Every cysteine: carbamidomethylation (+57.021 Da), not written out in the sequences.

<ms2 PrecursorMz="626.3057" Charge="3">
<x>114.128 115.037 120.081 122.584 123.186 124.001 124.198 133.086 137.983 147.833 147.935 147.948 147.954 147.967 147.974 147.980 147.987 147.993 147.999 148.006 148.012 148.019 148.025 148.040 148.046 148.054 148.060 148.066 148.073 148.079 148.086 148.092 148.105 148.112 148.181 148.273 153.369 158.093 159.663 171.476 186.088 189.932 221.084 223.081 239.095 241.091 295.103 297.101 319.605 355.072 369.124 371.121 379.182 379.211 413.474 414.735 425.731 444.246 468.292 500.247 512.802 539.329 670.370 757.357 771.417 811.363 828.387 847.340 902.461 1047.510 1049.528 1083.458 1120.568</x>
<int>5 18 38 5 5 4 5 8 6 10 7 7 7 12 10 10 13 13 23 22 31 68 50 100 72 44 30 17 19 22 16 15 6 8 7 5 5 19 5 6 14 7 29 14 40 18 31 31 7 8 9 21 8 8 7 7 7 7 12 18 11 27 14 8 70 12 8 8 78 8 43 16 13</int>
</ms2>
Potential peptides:
* NATNVEQAFMTMAAEIK(+8), probability 99%
Modified residues: a heavy SILAC label on K17
Chemical formula: C73[13C]6H129N19[15N]2O27S2
Calculated monoisotopic mass: 1875.8950 Da
Intensity explained: 27%
Observed mass: 1875.895 Da
Residues the ladder does not order: N1-A2, T3-V5, E6-Q7, A14-K17
Assignments: 902.461: y8+, 771.417: y7+, 1049.528: y9+, 120.081: immonium F, 539.329: y5+, 158.093: a2+, 500.247: b5+, 186.088: b2+, 670.370: y6+, 1120.568: y10+, 468.292: y4+, 811.363: b8-NH3+, 828.387: b8+, 757.357: b7+

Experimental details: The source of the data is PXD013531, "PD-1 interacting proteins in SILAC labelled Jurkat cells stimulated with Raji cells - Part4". The biological source of the sample is Homo sapiens. Conditions of this sample: strain: Jurkat T cells with heavy-labelled Raji B cells; material: PD-1-OST affinity-purified complexes from cell lysate; extract: Strep-Tactin affinity purification. Digest: trypsin. The measurements were made on Orbitrap Fusion Lumos. Fragment m/z values are singly charged equivalents where a charge could be assigned, and as recorded otherwise.